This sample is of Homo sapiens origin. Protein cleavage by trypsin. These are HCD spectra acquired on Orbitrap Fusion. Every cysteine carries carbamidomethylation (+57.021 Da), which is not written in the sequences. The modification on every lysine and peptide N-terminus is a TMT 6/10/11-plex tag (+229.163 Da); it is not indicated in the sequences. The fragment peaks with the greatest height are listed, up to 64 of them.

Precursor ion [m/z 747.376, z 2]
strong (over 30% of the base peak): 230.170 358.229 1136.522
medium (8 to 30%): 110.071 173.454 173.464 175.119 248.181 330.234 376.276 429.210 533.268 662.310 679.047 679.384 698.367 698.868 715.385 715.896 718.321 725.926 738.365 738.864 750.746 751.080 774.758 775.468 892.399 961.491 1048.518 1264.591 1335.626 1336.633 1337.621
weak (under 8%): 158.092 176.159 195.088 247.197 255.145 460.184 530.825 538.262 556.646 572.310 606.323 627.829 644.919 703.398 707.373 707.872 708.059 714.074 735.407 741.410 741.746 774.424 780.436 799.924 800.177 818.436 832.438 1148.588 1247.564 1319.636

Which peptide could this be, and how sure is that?
QPFTEESPSSR
P(correct): 99%

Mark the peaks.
{"175.119": "y1", "533.268": "y5", "662.310": "y6", "892.399": "y8", "1136.522": "y10", "358.229": "b1", "703.398": "b4", "832.438": "b5", "961.491": "b6", "1048.518": "b7", "1319.636": "b10", "158.092": "y1-NH3", "429.210": "y4-NH3", "330.234": "a1", "738.365": "prec-H2O++", "738.864": "prec-NH3++", "230.170": "tag ion"}

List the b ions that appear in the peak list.
b1, b4, b5, b6, b7 and b10.

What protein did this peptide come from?
Centrosome-associated protein ALMS1 (ALMS1, Q8TCU4), residues 2320 to 2330.

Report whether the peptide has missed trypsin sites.
No missed sites.

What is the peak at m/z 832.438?
It is b5 at m/z 832.438: the first 5 residues (QPFTE), charge 1+.